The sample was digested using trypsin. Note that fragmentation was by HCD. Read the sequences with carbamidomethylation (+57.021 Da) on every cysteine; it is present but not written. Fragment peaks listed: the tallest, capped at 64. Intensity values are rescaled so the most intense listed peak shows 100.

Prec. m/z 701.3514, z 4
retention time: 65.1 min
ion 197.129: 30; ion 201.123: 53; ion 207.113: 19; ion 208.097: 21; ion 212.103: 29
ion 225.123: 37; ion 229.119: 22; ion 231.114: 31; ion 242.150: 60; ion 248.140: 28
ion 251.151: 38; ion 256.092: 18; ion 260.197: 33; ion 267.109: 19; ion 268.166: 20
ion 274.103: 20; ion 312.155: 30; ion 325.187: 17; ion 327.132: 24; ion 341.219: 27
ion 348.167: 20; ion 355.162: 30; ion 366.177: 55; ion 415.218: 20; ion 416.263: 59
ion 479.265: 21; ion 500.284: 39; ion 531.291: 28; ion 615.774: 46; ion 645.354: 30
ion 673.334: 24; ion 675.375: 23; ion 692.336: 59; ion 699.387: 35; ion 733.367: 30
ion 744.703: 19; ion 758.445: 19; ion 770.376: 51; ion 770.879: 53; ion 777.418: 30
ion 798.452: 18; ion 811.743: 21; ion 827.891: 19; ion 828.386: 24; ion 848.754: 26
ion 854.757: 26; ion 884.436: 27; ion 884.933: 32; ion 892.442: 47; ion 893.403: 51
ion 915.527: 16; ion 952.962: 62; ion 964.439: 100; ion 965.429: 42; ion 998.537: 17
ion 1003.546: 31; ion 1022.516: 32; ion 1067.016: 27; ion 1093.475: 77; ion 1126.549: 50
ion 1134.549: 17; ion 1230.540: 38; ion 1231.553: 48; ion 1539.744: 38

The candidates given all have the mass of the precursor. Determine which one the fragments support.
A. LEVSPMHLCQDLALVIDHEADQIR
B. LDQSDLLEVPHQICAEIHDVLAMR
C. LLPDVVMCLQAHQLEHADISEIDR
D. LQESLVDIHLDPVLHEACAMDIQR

Answer: D
Matched b and y ions stand at 3 for A, 2 for B, 0 for C and 17 for D.

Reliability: highly likely
Fragment matches: 225.123 = b2-NH3+, 242.150 = b2+, 312.155 = int(DPV), 366.177 = int(DIH), 415.218 = int(SLVD), 416.263 = y3+, 479.265 = int(DIHL), 531.291 = y4+, 615.774 = y10++, 673.334 = y17+++, 733.367 = y6+, 744.703 = y19+++, 770.376 = y13++, 770.879 = y13++ M+1, 827.891 = y14++, 828.386 = y14++ M+1, 884.436 = y15++, 884.933 = y15++ M+1, 893.403 = y7+, 952.962 = y16++, 964.439 = y8+, 1067.016 = y18++, 1093.475 = y9+, 1230.540 = y10+, 1231.553 = y10+ M+1, 1539.744 = y13+